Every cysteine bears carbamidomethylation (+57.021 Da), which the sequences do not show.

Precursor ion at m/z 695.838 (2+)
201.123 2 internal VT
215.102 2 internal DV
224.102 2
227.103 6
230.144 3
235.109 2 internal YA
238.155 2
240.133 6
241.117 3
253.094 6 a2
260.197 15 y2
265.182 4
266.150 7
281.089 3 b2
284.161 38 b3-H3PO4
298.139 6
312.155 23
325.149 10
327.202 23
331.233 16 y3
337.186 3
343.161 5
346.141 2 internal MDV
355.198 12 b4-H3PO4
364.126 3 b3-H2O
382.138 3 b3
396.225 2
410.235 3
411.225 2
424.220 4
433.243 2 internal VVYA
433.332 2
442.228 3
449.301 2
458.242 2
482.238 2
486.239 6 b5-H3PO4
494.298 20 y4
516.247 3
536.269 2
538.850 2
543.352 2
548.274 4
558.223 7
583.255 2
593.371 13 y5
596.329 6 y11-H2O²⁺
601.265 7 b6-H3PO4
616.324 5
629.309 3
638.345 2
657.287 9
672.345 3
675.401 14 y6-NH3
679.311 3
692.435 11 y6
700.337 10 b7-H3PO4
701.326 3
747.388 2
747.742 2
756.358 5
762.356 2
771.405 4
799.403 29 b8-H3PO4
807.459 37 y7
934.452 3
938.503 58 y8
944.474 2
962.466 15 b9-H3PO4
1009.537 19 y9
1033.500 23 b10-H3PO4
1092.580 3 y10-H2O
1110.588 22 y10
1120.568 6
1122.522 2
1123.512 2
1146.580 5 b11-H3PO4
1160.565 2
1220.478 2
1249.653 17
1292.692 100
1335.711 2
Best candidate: T[Phospho]VTAMDVVYALK
Certainty: confident
Mods: phosphorylation on T1
Elemental formula: C59H100N13O21PS
Calculated monoisotopic mass: 1389.6615 Da
Source protein: Histone H4 (H4C1, P62805)
Protein positions: 81-92
Taxon: Homo sapiens
Precursor neutral mass: 1389.661 Da
Residues whose order the peaks leave open: T1-V2, L11-K12

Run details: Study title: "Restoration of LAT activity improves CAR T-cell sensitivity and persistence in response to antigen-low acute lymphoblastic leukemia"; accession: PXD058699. The biological source of the sample is Homo sapiens. The enzyme used for digestion was trypsin. Acquisition was done on Q Exactive HF-X. The software merged each recognised isotope cluster into one peak at charge 1.